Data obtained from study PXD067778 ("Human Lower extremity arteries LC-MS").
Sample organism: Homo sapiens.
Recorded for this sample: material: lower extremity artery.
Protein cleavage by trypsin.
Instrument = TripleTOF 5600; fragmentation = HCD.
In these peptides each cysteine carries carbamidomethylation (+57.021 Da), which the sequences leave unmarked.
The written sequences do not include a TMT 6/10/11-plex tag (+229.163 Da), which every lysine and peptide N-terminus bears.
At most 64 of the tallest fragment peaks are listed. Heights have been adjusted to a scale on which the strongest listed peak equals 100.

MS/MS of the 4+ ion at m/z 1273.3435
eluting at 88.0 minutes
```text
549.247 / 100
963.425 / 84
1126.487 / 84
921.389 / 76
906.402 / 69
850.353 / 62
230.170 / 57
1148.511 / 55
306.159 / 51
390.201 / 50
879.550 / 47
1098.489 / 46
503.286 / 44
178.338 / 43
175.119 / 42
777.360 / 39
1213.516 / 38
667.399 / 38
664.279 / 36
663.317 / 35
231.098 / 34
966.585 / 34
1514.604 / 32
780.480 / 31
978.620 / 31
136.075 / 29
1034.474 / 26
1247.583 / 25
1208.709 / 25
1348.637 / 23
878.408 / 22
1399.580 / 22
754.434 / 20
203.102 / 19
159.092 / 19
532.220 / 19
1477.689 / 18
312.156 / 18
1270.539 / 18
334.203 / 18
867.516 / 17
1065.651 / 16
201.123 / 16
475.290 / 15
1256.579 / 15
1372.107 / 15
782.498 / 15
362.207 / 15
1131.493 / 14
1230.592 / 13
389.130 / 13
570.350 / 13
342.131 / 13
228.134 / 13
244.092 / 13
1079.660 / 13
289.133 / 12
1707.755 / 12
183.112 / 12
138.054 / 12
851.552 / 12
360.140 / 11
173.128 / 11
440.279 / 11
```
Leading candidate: CICNEGYSGEDCSEVSPPKDLVVTEVTEETVNLAWDNEMR
Reliability: 0.99
Runners-up: none found
Monoisotopic mass: 5089.3343 Da
Bonds covered: 24 of 39
Protein match: Tenascin (TNC, P24821)
Location: 609-648
Organism: Homo sapiens
Precursor neutral mass: 5089.345 Da
Assignments: 175.119 y1; 306.159 y2; 549.247 y4; 664.279 y5; 850.353 y6; 921.389 y7; 1034.474 y8; 1148.511 y9; 1247.583 y10; 1348.637 y11; 1477.689 y12; 1707.755 y14; 390.201 b1; 503.286 b2; 663.317 b3; 777.360 b4; 906.402 b5; 963.425 b6; 1126.487 b7; 1213.516 b8; 1270.539 b9; 1399.580 b10; 1514.604 b11; 1372.107 b20++; 289.133 y2-NH3; 532.220 y4-NH3; 1131.493 y9-NH3; 362.207 a1; 475.290 a2; 878.408 a5; 1098.489 a7; 173.128 internal-VT-CO; 183.112 internal-VT-H2O; 201.123 internal-VT; 203.102 internal-TE-CO; 228.134 internal-NL; 231.098 internal-TE; 244.092 internal-NE; 342.131 internal-TEE-H2O; 360.140 internal-TEE; 389.130 internal-SGED; 667.399 internal-PPKD; 780.480 internal-PPKDL; 782.498 internal-PKDLV; 879.550 internal-PPKDLV; 136.075 imm(Y); 159.092 imm(W); 230.170 whole tag